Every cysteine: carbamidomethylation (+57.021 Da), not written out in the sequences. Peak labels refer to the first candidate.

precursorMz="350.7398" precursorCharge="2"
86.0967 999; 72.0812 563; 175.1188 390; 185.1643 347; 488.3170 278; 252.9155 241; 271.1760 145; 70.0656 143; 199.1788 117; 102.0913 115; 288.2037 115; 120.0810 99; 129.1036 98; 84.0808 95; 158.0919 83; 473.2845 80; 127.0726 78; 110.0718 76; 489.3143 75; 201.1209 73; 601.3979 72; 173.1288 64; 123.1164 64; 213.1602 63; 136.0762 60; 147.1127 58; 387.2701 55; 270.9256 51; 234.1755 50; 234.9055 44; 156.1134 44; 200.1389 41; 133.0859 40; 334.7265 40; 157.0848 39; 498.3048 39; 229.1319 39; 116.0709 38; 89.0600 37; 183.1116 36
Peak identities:
- Imm-L/I, 86.0967
- y1-H2O, 129.1036
- Imm-K-NH3, 84.0808
- y1, 147.1127
Call: KGLAALK - uncertain, 60%

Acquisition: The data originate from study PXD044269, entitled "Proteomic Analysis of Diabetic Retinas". Sample source (organism): Mus musculus. The study asks how diabetes changes the retinal proteome and O-glycoproteome in mice. Retinas from streptozotocin-induced diabetic and vehicle-treated control mice were taken 12 weeks after injection and analysed by global GeLC-MS/MS proteomics, with a separate O-glycan enriched workflow. Sample details: strain: C57BL/6J; material: retina; extract: global proteome (no glycan enrichment). Proteolysis was carried out with trypsin. Setup: LTQ Orbitrap Velos, HCD.